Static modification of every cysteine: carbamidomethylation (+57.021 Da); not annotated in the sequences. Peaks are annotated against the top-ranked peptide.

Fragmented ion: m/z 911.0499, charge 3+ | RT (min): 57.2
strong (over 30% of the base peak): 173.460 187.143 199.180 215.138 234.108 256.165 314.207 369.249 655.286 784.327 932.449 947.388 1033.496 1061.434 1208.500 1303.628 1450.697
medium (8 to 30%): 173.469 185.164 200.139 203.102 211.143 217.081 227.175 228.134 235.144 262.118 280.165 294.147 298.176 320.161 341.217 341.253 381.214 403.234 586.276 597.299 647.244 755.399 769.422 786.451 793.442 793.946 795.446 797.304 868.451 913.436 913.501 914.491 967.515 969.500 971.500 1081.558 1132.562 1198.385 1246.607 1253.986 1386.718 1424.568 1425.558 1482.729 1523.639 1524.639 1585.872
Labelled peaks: 381.214: y3 +YAK; 655.286: y6 +GGC; 784.327: y7 +E; 947.388: y8 +Y; 1061.434: y9 +N; 1208.500: y10 +F; 227.175: b2 +LI; 1424.568: b13; 1523.639: b14 +V; 200.139: y2-H2O; 199.180: a2; 1524.639: b14 iso1
Candidate sequences:
* LIGDDEHGWDDNGVFNYEGGCYAK	fairly high
Mods: only the fixed ones
Formula: C119H163N31O42S
Matched intensity: 22%
Cleavages seen: 8 of 23
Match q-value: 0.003
Observed mass: 2730.128 Da
Order not fixed by the main ion series: G3-G13, G19-C21, Y22-K24

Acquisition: The peptides result from digestion with trypsin. Recorded with HCD fragmentation (instrument: Orbitrap Fusion).